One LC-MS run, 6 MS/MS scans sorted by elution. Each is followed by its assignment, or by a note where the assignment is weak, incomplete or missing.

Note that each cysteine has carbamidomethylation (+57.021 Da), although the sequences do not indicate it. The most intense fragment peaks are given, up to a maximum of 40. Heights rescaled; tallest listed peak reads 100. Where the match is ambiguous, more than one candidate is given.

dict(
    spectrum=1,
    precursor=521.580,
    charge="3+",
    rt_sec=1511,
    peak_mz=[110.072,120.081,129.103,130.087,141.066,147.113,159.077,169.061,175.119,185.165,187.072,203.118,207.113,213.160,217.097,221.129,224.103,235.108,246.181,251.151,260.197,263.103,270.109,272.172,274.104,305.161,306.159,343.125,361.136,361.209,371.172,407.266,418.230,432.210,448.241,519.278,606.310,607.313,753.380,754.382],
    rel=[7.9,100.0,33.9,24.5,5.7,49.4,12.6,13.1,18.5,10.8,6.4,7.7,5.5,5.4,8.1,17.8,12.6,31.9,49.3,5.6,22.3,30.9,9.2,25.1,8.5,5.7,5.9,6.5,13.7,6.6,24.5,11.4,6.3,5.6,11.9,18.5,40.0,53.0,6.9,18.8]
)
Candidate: no reliable match

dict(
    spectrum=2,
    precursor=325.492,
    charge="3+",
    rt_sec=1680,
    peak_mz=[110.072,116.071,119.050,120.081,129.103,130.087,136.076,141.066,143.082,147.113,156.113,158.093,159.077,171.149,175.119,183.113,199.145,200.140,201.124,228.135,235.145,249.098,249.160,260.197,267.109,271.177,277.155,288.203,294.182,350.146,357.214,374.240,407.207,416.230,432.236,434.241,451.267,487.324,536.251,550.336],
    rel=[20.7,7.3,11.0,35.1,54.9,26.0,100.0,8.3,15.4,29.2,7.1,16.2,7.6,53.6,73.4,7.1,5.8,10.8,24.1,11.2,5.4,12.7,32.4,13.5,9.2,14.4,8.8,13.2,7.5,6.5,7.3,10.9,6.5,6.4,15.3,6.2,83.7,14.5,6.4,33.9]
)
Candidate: KEDDPNTR (0.35); else DLGEEHFK (0.05)
More than one peptide fits the precursor and some of the fragments.
Fragment annotation, assuming the first: 158.09 = y1-NH3 | 175.12 = y1 | 350.15 = b6++

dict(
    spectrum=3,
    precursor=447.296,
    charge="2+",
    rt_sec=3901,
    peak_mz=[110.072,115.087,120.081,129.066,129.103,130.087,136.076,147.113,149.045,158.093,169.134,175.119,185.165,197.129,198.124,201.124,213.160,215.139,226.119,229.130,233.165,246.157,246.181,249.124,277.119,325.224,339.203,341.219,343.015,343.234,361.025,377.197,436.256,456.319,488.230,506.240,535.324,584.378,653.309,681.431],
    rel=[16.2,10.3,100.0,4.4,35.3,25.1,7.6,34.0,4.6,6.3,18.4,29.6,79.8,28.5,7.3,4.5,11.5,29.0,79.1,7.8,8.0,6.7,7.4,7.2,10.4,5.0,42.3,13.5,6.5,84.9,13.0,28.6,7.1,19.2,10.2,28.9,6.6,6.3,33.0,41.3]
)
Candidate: VLPQIPVK (0.95)
Theoretical neutral mass: 892.5746 Da
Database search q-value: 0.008
Protein's organism: Mus musculus
Fragment annotation: 129.10 = y1-H2O | 130.09 = y1-NH3 | 147.11 = y1 | 185.17 = a2 | 213.16 = b2 | 246.18 = y2 | 325.22 = y3-H2O | 339.20 = internal LPQ | 341.22 = y6++ | 343.23 = y3 | 436.26 = internal PQIP | 456.32 = y4 | 535.32 = internal PQIPV | 584.38 = y5 | 681.43 = y6

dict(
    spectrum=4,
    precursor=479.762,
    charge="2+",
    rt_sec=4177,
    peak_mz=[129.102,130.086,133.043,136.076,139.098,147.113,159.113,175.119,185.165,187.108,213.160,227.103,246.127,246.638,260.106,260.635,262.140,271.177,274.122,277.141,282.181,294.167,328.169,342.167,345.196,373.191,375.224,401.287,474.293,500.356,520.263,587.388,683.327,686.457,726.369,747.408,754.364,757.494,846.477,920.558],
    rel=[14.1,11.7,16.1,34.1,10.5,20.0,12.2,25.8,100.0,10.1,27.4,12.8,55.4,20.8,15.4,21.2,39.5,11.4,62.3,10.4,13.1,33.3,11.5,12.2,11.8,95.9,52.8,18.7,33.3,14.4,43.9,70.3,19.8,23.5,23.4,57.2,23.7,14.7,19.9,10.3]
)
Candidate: no peptide assigned
A peptide near this m/z would explain some peaks: RHPEYAVSVLLR/3 at m/z 480.61, with 175.12 = y1 | 294.17 = b2 | 401.29 = y3 | 500.36 = y4 | 520.26 = b4 | 587.39 = y5 | 683.33 = b5 | 686.46 = y6 | 754.36 = b6 | 757.49 = y7 | 920.56 = y8

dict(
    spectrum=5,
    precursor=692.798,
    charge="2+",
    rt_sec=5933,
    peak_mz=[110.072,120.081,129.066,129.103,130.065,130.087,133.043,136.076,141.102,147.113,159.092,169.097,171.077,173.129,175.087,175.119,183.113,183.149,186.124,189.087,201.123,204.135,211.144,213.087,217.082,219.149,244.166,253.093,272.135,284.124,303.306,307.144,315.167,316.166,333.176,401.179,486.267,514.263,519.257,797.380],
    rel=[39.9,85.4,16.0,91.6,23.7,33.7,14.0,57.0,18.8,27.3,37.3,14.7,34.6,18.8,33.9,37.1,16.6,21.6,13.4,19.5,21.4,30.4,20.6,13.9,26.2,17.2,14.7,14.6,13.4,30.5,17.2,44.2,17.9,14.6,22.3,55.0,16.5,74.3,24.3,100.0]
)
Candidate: TDSNFDWWEGK (0.90)
Theoretical neutral mass: 1383.5731 Da
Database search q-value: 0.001
Protein's organism: Mus musculus
Fragment annotation: 120.08 = immonium F | 129.10 = y1-H2O | 130.09 = y1-NH3 | 147.11 = y1 | 159.09 = immonium W | 186.12 = y2-H2O | 189.09 = a2 | 204.14 = y2 | 217.08 = b2 | 315.17 = y3-H2O | 333.18 = y3 | 519.26 = y4

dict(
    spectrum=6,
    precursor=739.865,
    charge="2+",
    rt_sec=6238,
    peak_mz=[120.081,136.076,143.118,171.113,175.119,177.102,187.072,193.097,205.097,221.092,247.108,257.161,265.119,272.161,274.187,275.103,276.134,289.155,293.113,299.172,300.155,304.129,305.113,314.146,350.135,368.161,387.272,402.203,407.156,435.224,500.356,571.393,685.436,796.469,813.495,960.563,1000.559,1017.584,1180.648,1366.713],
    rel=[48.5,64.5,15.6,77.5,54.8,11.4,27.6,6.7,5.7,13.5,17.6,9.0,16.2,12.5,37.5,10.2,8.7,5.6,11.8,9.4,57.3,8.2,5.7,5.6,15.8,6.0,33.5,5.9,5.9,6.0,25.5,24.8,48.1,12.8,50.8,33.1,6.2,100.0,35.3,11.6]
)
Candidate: no peptide assigned
A peptide near this m/z would explain some peaks: LGEYGFQNAILVR/2 at m/z 740.40, with 171.11 = b2 | 175.12 = y1 | 274.19 = y2 | 300.16 = b3 | 387.27 = y3 | 500.36 = y4 | 571.39 = y5 | 685.44 = y6 | 813.50 = y7 | 960.56 = y8 | 1017.58 = y9 | 1180.65 = y10 | 1366.71 = y12

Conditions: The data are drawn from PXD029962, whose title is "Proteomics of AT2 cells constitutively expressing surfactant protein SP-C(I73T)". Organism of origin: Mus musculus. Sample conditions: strain: C57BL/6J; material: isolated lung alveolar type 2 cells; genotype: wild type (WT/CreERT). The protease here was trypsin. Instrument used: Q Exactive HF. Fragmentation used: HCD.